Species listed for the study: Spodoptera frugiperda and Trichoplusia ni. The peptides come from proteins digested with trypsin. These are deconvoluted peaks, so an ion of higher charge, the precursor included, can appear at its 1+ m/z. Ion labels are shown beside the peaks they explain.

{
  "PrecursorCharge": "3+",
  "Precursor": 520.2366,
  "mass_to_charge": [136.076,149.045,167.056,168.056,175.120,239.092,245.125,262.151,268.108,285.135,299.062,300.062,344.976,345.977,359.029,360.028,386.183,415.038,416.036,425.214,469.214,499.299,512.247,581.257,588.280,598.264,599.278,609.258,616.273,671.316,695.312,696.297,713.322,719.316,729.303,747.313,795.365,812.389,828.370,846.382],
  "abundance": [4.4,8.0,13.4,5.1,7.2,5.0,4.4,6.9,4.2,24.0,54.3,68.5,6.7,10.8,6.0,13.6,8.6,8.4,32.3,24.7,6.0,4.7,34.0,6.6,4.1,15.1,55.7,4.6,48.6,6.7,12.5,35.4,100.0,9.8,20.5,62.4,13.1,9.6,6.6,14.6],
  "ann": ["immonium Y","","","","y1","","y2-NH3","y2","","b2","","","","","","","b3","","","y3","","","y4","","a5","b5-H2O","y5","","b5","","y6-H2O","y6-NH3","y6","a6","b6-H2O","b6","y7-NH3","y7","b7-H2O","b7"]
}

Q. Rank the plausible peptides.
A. FHTTEMVNSSYSR
ID confidence: 99%
Alternative assignments: none close

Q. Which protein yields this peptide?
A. Acyl-coenzyme A oxidase (LOC113508797, A0A7E5X5H0, Trichoplusia ni), residues 85 to 97.